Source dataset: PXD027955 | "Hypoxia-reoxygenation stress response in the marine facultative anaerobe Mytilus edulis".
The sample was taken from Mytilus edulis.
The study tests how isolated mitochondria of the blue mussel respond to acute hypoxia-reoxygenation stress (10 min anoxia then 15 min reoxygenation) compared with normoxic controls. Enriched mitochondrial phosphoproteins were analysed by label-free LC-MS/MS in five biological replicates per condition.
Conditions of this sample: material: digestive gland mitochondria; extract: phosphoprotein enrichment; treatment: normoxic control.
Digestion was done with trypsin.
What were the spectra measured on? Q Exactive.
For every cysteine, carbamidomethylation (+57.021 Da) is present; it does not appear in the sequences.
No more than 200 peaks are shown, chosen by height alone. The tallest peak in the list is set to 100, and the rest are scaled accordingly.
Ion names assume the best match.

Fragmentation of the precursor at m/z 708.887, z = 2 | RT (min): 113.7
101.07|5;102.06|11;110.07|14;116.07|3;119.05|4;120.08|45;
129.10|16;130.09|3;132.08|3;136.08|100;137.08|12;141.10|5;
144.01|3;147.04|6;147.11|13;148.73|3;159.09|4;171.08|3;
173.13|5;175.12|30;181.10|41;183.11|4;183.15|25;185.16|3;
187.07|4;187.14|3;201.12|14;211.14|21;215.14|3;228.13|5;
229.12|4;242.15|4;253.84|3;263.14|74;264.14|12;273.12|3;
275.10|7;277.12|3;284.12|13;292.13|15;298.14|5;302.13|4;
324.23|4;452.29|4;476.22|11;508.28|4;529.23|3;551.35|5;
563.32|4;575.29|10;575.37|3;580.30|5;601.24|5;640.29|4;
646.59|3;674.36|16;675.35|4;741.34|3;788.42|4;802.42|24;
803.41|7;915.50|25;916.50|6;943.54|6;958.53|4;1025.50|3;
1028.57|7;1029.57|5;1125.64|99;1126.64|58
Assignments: y1 (175.12), y3 (476.22), y4 (575.29), y5 (674.36), y6 (802.42), y7 (915.50), y8 (1028.57), y9 (1125.64), y9(2+) (563.32), b2 (292.13), y2-NH3 (273.12), b2-NH3 (275.10), int. PL-CO (183.15), int. PL (211.14), int. QV (228.13), int. LQ (242.15), int. PLL (324.23), int. QPLL (452.29), int. PLLQV (551.35), immonium Q (101.07), immonium Y (136.08), immonium W (159.09), immonium Y iso1 (137.08), y7 iso1 (916.50), y8 iso1 (1029.57), y9 iso1 (1126.64)
Proposed sequence: YQPLLQVVWDR
Conf.: high
Also possible: nothing close
Molecular formula: C67H101N17O17; From protein: Acidic fibroblast growth factor intracellular-binding protein,Acidic fibroblast growth factor intracellular-binding protein B (MEDL_15292, A0A8S3QYA7); Location: 337-347; Protein's organism: Mytilus edulis; Observed mass: 1415.759 Da